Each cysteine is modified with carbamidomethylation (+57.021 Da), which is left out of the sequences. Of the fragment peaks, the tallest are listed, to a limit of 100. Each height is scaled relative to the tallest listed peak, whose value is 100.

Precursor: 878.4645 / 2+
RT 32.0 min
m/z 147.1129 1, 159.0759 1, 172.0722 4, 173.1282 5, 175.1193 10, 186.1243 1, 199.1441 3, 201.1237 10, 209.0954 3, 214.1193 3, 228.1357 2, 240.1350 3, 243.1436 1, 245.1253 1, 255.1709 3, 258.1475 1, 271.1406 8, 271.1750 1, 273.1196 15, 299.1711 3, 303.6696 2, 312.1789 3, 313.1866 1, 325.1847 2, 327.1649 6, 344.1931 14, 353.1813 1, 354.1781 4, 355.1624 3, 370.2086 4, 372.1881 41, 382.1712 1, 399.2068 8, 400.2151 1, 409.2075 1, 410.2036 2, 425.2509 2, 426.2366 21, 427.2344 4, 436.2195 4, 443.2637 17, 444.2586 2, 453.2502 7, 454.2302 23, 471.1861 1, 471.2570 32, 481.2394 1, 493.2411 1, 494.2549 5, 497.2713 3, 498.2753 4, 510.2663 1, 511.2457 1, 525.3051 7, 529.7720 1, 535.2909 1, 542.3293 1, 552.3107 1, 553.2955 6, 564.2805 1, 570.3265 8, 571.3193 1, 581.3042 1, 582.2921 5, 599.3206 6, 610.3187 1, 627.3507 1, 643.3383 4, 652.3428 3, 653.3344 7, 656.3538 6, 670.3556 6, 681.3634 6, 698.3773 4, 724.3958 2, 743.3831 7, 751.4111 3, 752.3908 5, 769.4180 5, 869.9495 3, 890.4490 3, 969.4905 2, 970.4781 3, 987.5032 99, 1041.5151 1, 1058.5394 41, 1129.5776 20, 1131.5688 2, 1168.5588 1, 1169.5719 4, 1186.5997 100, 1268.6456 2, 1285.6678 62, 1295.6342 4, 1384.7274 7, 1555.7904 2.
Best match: VTGNVVGAAPFSGTVSHR 0.99
Formula: C76H122N24O24; Mass error: +4.6 ppm; Explained intensity: 86%; Bonds covered: 16 of 17; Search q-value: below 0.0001; Precursor neutral mass: 1754.914 Da; Order taken from the database: V1-T2
Peak annotations:
mz,ion
1186.60,y12+
987.50,y9+
1285.67,y13+
372.19,b4+
1058.54,y10+
471.26,b5+
454.23,b5-NH3+
1129.58,y11+
443.26,a5+
273.12,internal TGN
344.19,a4+
201.12,b2+
175.12,y1+
271.14,internal GNV
570.33,b6+
399.21,y3+
743.38,y7+
1384.73,y14+
453.25,b5-H2O+
681.36,b8-NH3+
553.30,b6-NH3+
656.35,y6+
599.32,y5+
769.42,b9+
173.13,a2+
752.39,b9-NH3+
494.25,y9++
354.18,b4-H2O+
698.38,b8+
1169.57,y12-NH3+
172.07,internal GN
498.28,y4+
643.34,y13++
370.21,internal GNVV
869.95,p-NH3++
355.16,b4-NH3+
751.41,b9-H2O+
890.45,y8+
970.48,y9-NH3+
312.18,y2+
299.17,internal VGAA
240.14,b3-H2O+
214.12,internal NV
199.14,internal VV
969.49,y9-H2O+
1268.65,y13-NH3+
1555.79,y16+
228.14,internal VGA
552.31,b6-H2O+
1041.52,y10-NH3+
627.35,b7+
542.33,a6+
313.19,internal NVV
610.32,b7-NH3+
159.08,internal TG
186.12,internal NV-CO
258.15,b3+
529.77,y10++

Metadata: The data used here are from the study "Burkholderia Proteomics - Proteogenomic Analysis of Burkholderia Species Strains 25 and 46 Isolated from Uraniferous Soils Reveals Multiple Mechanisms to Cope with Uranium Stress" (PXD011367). Source species: Burkholderia sp. H5.7(2011). Two Burkholderia strains isolated from uranium-contaminated soil were grown in microcosms with or without uranyl nitrate to study how they cope with uranium stress. Cell proteomes from treated and untreated cultures at day 1, the time of maximum uranium depletion, were compared by label-free shotgun proteomics alongside genome sequencing. The enzyme used for digestion was trypsin. Run on Q Exactive.